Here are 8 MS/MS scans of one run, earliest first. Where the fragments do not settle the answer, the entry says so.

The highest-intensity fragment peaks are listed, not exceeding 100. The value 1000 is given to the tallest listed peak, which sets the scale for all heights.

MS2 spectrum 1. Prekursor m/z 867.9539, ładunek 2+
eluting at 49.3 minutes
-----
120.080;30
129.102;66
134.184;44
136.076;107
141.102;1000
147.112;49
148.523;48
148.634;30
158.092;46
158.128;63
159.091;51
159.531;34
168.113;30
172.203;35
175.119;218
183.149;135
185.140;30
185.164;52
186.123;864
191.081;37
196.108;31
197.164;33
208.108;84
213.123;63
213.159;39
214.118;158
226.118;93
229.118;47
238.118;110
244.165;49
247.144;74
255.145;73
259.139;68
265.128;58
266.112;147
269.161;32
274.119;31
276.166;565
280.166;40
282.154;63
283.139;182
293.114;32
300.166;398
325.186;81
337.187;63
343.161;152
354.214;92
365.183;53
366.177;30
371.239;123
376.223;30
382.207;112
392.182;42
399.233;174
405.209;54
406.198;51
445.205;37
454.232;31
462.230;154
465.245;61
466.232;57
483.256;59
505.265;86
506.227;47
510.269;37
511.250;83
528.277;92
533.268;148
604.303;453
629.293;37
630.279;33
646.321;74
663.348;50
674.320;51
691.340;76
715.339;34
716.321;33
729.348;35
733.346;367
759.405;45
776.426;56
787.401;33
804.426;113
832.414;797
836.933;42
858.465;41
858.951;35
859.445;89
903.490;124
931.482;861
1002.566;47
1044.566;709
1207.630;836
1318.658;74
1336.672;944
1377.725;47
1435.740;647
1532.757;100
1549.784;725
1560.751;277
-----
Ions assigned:
175.12	y1
276.17	y2
405.21	y3
462.23	y4
533.27	y5
604.30	y6
733.35	y7
832.41	y8
931.48	y9
1044.57	y10
1207.63	y11
1336.67	y12
1435.74	y13
1549.78	y14
186.12	b1
300.17	b2
399.23	b3
528.28	b4
691.34	b5
804.43	b6
903.49	b7
1002.57	b8
158.09	y1-NH3
259.14	y2-NH3
445.21	y4-NH3
715.34	y7-H2O
716.32	y7-NH3
1318.66	y12-H2O
1532.76	y14-NH3
282.15	b2-H2O
283.14	b2-NH3
382.21	b3-NH3
510.27	b4-H2O
511.25	b4-NH3
674.32	b5-NH3
787.40	b6-NH3
158.13	a1
371.24	a3
663.35	a5
776.43	a6
858.95	precursor-H2O²⁺
859.45	precursor-NH3²⁺
185.16	int LV-CO
213.16	int LV
214.12	int NV
229.12	int VE
293.11	int EY
343.16	int NVE
376.22	int YLV
392.18	int VEY
406.20	int EYL
505.27	int VEYL
506.23	int NVEY
136.08	Imm-Y
Best match: [Carbamidomethyl]-KNVEYLVVEAAGETR (very likely, 90%)
Cleavages seen: 14 of 14

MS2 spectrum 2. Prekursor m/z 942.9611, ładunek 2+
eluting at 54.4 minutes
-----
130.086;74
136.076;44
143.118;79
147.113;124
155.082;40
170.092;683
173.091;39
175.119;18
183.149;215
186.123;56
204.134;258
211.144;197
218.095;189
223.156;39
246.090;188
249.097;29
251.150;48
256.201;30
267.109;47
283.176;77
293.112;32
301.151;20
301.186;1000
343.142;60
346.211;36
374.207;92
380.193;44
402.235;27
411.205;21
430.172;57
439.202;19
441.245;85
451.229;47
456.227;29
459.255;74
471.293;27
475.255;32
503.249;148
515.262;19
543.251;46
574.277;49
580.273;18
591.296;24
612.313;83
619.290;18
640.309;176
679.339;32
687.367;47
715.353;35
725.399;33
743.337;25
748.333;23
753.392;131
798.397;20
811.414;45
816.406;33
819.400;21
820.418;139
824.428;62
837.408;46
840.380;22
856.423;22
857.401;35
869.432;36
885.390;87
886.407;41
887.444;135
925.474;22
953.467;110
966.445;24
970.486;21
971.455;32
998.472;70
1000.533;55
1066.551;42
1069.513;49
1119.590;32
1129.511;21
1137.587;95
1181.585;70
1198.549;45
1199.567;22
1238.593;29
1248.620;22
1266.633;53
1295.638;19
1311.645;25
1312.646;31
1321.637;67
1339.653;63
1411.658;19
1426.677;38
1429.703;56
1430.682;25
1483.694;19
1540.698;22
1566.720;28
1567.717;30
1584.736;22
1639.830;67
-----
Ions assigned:
147.11	y1
204.13	y2
301.19	y3
402.24	y4
459.26	y5
1426.68	b12
1483.69	b13
1584.74	b14
130.09	y1-NH3
186.12	y2-H2O
283.18	y3-H2O
441.25	y5-H2O
798.40	y8-NH3
869.43	y9-NH3
1119.59	y11-NH3
1248.62	y12-NH3
811.41	y15-NH3²⁺
439.20	b4-H2O
1566.72	b14-H2O
1567.72	b14-NH3
374.21	int PLY
380.19	int EHI
430.17	int YEH
451.23	int EHIA
503.25	int PLYE
640.31	int PLYEH
753.39	int PLYEHI
136.08	Imm-Y
Best match: [Acetyl]-GM[Oxidation]PLYEHIAELNGTPGK (toss-up, 40%); or anything else (toss-up, 60%)

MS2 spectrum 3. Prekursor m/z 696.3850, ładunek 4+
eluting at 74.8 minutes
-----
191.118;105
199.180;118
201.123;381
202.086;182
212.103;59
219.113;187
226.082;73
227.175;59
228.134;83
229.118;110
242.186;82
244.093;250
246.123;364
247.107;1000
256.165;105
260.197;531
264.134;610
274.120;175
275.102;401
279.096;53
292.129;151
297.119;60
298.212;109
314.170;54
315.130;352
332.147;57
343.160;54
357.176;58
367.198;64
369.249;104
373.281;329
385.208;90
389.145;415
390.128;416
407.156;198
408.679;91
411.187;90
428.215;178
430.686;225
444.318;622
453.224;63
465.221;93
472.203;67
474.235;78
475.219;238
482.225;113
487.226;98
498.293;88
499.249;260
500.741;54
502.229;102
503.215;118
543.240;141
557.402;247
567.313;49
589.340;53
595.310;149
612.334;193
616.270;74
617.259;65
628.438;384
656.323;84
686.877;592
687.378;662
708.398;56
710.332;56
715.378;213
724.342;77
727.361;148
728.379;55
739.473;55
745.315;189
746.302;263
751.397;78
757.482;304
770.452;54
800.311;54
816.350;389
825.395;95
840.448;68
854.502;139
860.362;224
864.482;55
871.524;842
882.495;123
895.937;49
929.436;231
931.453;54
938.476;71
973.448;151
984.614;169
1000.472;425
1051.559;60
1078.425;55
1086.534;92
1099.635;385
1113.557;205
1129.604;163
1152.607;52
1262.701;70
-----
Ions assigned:
260.20	y2
715.38	y6
1129.60	y10
332.15	b2
860.36	b7
430.69	b7²⁺
973.45	b8
487.23	b8²⁺
1086.53	b9
242.19	y2-H2O
Best match: [Carbamidomethyl]-HHVENADLLIVAVGKPGFIPGDWIK (long shot, 20%); or HH[Carbamidomethyl]VENADLLIVAVGKPGFIPGDWIK (long shot, 10%); or H[Carbamidomethyl]HVENADLLIVAVGKPGFIPGDWIK (long shot, 10%); or anything else (toss-up, 60%)

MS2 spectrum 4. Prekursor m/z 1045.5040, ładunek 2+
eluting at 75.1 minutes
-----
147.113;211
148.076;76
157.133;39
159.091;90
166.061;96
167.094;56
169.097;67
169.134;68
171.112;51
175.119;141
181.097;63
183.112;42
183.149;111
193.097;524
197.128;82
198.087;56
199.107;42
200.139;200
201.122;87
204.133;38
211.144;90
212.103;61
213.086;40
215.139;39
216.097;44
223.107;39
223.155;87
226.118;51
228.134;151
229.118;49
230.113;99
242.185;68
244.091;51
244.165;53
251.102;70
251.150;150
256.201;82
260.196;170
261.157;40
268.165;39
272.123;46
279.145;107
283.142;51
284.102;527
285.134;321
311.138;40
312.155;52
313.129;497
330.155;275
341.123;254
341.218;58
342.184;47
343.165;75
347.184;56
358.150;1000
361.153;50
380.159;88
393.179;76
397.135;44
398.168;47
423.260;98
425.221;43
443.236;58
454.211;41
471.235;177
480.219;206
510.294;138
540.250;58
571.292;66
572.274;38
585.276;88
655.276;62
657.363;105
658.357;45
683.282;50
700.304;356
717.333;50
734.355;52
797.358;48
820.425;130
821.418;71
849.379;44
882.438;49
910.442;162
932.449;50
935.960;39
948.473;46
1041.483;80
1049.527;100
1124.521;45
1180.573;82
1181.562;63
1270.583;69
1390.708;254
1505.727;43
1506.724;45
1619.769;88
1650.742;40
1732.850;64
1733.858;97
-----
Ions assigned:
147.11	y1
260.20	y2
423.26	y3
510.29	y4
657.36	y5
820.43	y6
948.47	y7
1049.53	y8
1180.57	y9
1390.71	y11
1505.73	y12
1619.77	y13
1732.85	y14
358.15	b2
471.24	b3
585.28	b4
700.30	b5
797.36	b6
910.44	b7
1041.48	b8
1270.58	b10
717.33	b11²⁺
242.19	y2-H2O
683.28	b5-NH3
1124.52	b9-H2O
1650.74	b13-NH3
330.16	a2
443.24	a3
342.18	int PIM
361.15	int MTQ
380.16	int YFS-H2O
393.18	int TQY
398.17	int YFS
571.29	int PIMTQ
734.36	int PIMTQY
1506.72	y12+i
1733.86	y14+i
Best match: YH[Carbamidomethyl]LNDPIMTQYFSYLK (toss-up, 40%); or [Carbamidomethyl]-YHLNDPIMTQYFSYLK (long shot, 30%); or anything else (long shot, 30%)

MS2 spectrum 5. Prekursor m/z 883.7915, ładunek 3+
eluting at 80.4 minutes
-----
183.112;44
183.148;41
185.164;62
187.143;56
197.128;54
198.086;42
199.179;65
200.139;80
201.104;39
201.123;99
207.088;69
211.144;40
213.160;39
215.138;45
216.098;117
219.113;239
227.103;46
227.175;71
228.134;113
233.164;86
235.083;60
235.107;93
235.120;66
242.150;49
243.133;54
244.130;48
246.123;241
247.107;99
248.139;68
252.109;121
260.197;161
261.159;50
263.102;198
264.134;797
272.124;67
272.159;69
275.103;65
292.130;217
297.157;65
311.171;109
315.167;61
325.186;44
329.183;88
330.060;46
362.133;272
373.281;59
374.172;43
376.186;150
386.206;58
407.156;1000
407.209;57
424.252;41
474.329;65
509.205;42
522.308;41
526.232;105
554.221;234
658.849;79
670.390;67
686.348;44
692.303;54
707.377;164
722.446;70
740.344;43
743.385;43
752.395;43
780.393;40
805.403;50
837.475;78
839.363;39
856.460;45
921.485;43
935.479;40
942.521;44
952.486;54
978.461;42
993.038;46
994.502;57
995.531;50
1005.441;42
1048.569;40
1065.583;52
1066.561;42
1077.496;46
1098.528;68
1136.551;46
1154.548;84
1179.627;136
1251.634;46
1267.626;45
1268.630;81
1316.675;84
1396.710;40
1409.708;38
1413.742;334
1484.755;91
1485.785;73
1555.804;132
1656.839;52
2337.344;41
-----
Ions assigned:
260.20	y2
373.28	y3
187.14	y3²⁺
474.33	y4
722.45	y6
837.48	y7
952.49	y8
1065.58	y9
1179.63	y10
1316.68	y11
658.85	y11²⁺
1413.74	y12
707.38	y12²⁺
1484.76	y13
1555.80	y14
935.48	y17²⁺
1048.57	y19²⁺
292.13	b2
407.16	b3
554.22	b4
780.39	b6
1396.71	y12-NH3
978.46	b8-NH3
264.13	a2
526.23	a4
752.40	a6
183.11	int TV-H2O
197.13	int TL-H2O
198.09	int NT-H2O
199.18	int IL-CO
200.14	int LN-CO
201.12	int TV
215.14	int TL
216.10	int NT
227.18	int IL
228.13	int LN
233.16	int FI-CO
235.11	int FD-CO
235.12	int PH
242.15	int VAA
252.11	int HN
261.16	int FI
263.10	int FD
272.16	int TVA
297.16	int NTV-H2O
311.17	int LNT-H2O
315.17	int NTV
329.18	int LNT
376.19	int DFI
386.21	int NTVA
692.30	int PHNLDD
Best match: [Carbamidomethyl]-SFDFILNTVAAPHNLDDFTTLLK (likely, 70%); or anything else (long shot, 30%)

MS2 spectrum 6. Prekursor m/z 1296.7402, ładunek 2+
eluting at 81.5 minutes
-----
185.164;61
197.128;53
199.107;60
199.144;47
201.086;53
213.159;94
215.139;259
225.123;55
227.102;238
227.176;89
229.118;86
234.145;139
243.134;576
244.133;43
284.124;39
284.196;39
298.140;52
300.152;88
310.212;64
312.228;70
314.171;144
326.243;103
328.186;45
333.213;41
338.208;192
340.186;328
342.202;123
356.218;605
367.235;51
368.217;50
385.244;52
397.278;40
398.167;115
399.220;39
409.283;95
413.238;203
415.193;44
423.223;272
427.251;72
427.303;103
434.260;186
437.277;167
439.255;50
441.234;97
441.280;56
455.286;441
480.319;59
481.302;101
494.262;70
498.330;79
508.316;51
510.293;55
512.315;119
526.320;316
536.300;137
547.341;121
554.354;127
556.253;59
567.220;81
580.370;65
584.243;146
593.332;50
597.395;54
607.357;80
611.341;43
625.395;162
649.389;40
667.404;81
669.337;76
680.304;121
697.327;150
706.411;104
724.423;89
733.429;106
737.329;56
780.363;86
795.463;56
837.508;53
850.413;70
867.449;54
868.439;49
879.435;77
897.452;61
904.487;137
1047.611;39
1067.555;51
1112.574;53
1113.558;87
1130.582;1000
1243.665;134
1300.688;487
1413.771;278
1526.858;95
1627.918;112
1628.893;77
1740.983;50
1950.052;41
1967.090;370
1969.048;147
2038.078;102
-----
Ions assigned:
234.15	y2
333.21	y3
434.26	y4
547.34	y5
733.43	y6
904.49	y8
1130.58	y10
1243.67	y11
1300.69	y12
1413.77	y13
1526.86	y14
1740.98	y16
1967.09	y18
243.13	b2
356.22	b3
455.29	b4
554.35	b5
625.40	b6
1112.57	y10-H2O
1113.56	y10-NH3
1950.05	y18-NH3
225.12	b2-H2O
338.21	b3-H2O
437.28	b4-H2O
1047.61	b10-H2O
215.14	a2
597.40	a6
185.16	int LV-CO
199.11	int PE-CO
199.14	int VV
213.16	int LV
227.10	int PE
227.18	int LL
284.12	int PEG
284.20	int IIG
298.14	int APE
312.23	int LVV
326.24	int LLV
340.19	int PEL
367.24	int VVAP
385.24	int TIIG
397.28	int IIGL
398.17	int PEGN
441.23	int PELT
584.24	int PEGNW
667.40	int PELTII
697.33	int PEGNWI
Best match: ELLVVAPELTIIGLPEGNWITVSK isolated at M+1 (near certain, 99%)
Cleavages seen: 17 of 23

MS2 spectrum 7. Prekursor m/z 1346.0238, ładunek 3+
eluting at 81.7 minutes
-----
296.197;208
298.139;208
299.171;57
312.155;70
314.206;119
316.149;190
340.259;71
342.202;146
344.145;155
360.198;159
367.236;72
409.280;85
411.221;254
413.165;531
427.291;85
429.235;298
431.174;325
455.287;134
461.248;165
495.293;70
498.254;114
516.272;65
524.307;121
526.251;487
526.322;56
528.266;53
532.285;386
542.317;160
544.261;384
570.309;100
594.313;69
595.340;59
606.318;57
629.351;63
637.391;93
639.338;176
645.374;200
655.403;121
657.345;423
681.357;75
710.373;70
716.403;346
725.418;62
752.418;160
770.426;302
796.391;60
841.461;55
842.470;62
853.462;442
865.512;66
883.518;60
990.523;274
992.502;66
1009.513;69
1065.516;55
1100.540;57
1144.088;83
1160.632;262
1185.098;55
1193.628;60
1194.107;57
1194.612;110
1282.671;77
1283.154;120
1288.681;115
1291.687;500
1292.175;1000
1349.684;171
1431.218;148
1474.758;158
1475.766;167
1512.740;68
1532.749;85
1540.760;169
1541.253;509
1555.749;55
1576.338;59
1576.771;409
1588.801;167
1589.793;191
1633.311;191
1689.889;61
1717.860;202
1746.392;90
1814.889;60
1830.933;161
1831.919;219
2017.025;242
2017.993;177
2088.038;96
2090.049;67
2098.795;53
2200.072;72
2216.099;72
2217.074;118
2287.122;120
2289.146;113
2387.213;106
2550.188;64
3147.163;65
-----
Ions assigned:
360.20	y3
461.25	y4
532.29	y5
645.37	y6
716.40	y7
853.46	y8
990.52	y9
1160.63	y11
1288.68	y12
1474.76	y13
1589.79	y14
1831.92	y16
2017.99	y17
1009.51	y17²⁺
2217.07	y19
2387.21	y21
1194.11	y21²⁺
1292.18	y23²⁺
1349.68	y24²⁺
1431.22	y25²⁺
1512.74	y26²⁺
1541.25	y27²⁺
1576.77	y28²⁺
1633.31	y29²⁺
1746.39	y31²⁺
344.15	b3
431.17	b4
544.26	b5
657.35	b6
770.43	b7
883.52	b8
1814.89	y16-NH3
2200.07	y19-NH3
1100.54	y19-NH3²⁺
1185.10	y21-H2O²⁺
1283.15	y23-H2O²⁺
1532.75	y27-NH3²⁺
413.17	b4-H2O
526.25	b5-H2O
639.34	b6-H2O
752.42	b7-H2O
865.51	b8-H2O
316.15	a3
629.35	a6
296.20	int PVV
299.17	int VAQ
312.16	int DPV
314.21	int SIL
340.26	int ILL
367.24	int PVVA
411.22	int DPVV
427.29	int SILL
429.24	int IDSI
495.29	int PVVAQ
1194.61	y21²⁺+i
1475.77	y13+i
Best match: DIDSILLLAGYYDPVVAQAWLEN[Deamidated]WQGLHHAIATGQR isolated at M+1 (very likely, 85%); or DIDSILLLAGYYDPVVAQ[Deamidated]AWLENWQGLHHAIATGQR isolated at M+1 (long shot, 5%)
Cleavages seen: 26 of 35

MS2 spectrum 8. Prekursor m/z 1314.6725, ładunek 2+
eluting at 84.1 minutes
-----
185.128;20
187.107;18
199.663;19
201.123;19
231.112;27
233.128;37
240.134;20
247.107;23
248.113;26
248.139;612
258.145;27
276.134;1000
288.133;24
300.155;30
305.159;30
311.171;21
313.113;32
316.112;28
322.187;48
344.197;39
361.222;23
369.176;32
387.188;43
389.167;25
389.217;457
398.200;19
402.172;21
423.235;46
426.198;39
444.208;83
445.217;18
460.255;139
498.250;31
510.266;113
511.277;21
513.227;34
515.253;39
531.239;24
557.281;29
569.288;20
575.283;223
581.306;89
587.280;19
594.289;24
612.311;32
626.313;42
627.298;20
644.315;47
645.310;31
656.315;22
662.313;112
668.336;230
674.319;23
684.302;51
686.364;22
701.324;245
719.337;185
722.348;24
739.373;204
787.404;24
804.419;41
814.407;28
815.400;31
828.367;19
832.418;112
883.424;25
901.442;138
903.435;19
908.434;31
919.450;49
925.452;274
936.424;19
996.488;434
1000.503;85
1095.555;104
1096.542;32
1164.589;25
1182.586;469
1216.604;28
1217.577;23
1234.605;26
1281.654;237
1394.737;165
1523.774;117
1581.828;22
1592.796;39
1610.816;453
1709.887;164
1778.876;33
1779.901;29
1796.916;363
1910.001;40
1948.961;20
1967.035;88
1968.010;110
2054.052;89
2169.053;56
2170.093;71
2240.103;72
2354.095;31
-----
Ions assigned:
322.19	y2
423.24	y3
510.27	y4
581.31	y5
668.34	y6
739.37	y7
925.45	y8
996.49	y9
1095.56	y10
1182.59	y11
1281.65	y12
1394.74	y13
1523.77	y14
1610.82	y15
1709.89	y16
1796.92	y17
1910.00	y18
1967.04	y19
2054.05	y20
2240.10	y22
276.13	b2
389.22	b3
460.26	b4
575.28	b5
662.31	b6
719.34	b7
832.42	b8
919.45	b9
1234.61	b12
305.16	y2-NH3
722.35	y7-NH3
908.43	y8-NH3
1164.59	y11-H2O
1592.80	y15-H2O
1779.90	y17-NH3
701.32	b7-H2O
814.41	b8-H2O
901.44	b9-H2O
1000.50	b10-H2O
248.14	a2
361.22	a3
804.42	a8
185.13	int AI
187.11	int SV
201.12	int LS
240.13	int SGL-H2O
258.15	int SGL
300.16	int IAD
387.19	int IADS
Best match: [Carbamidomethyl]-FAIADSGLSVSELVSVAWASASTFR (likely, 75%); or anything else (long shot, 25%)

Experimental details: Biological source: Escherichia coli. The protease used was trypsin. Instrument = Q Exactive; fragmentation = HCD.